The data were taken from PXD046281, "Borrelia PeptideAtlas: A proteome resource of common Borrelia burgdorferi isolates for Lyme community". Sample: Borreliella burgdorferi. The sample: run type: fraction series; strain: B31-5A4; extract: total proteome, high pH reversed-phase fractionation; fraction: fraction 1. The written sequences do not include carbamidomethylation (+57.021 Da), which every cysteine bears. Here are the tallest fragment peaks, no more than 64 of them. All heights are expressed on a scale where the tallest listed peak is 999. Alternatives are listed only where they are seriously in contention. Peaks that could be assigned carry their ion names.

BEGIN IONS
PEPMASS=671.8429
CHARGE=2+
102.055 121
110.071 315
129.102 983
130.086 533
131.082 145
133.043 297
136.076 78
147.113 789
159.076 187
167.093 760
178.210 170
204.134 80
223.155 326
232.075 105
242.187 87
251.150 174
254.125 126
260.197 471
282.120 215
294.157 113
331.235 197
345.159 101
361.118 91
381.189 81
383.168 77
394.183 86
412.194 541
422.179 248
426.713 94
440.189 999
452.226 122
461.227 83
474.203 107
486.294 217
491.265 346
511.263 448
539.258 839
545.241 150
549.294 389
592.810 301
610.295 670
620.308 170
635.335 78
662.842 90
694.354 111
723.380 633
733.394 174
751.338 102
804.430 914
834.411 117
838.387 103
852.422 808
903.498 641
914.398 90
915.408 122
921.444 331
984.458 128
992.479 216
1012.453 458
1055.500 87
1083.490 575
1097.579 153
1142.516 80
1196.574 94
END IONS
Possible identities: no peptide assigned
Measured neutral mass: 1341.671 Da